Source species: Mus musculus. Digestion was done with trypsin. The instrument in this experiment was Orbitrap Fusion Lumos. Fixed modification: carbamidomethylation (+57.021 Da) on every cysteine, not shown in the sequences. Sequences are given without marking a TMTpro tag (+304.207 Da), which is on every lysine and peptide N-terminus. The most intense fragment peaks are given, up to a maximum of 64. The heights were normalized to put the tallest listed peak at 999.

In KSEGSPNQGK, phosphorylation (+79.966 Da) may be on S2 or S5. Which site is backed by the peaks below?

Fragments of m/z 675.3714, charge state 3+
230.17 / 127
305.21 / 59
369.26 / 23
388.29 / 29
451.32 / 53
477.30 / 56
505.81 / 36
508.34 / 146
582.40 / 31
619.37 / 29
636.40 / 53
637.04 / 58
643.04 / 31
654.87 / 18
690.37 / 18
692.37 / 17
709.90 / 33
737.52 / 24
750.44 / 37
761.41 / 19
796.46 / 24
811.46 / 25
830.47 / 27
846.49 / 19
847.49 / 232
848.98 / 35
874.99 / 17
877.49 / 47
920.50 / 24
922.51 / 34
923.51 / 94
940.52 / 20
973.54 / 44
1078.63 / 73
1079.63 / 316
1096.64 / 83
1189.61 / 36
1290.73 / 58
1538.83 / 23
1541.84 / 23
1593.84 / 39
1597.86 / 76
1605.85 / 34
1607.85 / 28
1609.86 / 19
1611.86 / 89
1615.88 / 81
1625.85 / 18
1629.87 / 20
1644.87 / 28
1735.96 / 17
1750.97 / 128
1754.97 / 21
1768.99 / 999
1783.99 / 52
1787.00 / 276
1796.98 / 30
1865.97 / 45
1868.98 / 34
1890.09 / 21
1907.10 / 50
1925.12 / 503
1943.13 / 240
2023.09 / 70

The site that agrees with b3++ at 477.30 and b4++ at 505.81 is S5 and not S2. Site: S5. Peptide: KSEGS[+79.9663]PNQGK.

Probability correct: 99%
Fragment assignments: 451.32 = y1, 508.34 = y2, 636.40 = y3, 750.44 = y4, 847.49 = y5, 737.52 = b1, 369.26 = b1++, 477.30 = b3++, 505.81 = b4++, 619.37 = y3-NH3, 830.47 = y5-NH3, 973.54 = y7-H3PO4, 1189.61 = y9-H3PO4, 1079.63 = b5-H3PO4, 1290.73 = b7-H3PO4, 709.90 = b8-H3PO4++, 305.21 = cleaved tag